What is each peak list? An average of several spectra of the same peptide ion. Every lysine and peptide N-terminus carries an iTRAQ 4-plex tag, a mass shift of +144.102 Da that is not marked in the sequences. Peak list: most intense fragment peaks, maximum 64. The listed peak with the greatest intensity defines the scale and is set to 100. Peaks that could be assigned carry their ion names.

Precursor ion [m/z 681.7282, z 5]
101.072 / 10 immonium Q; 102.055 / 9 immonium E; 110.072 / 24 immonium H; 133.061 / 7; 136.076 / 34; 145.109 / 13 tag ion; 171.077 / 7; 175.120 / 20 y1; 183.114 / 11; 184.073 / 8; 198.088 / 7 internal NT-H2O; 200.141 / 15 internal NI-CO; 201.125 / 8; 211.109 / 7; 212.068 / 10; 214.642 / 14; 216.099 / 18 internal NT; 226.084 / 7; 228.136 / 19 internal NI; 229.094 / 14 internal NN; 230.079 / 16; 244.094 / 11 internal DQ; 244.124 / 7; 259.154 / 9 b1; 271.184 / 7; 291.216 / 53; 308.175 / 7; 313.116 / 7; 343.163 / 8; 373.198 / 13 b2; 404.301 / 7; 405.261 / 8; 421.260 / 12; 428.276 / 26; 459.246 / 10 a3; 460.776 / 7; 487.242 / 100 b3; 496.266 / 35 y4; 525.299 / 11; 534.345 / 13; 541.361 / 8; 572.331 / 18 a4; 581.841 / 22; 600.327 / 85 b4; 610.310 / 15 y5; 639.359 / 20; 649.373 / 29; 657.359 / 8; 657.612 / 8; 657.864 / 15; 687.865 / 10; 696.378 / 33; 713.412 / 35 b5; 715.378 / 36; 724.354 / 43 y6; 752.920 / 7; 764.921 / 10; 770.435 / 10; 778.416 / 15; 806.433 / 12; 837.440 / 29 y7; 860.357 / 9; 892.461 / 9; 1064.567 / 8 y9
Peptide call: NNNIILNTDQTNSEHNNMENIINNPSHR
Conf.: high
Next best: none
Molecular formula: C135[13C]3H222N47[15N]O51S; Calculated mass: 3403.6045 Da; Share of listed intensity explained: 50%; Stretches of unproven order: L6-E19, N20-I21, P25-H27

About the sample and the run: Species of origin: Plasmodium falciparum. The fragments were produced by HCD.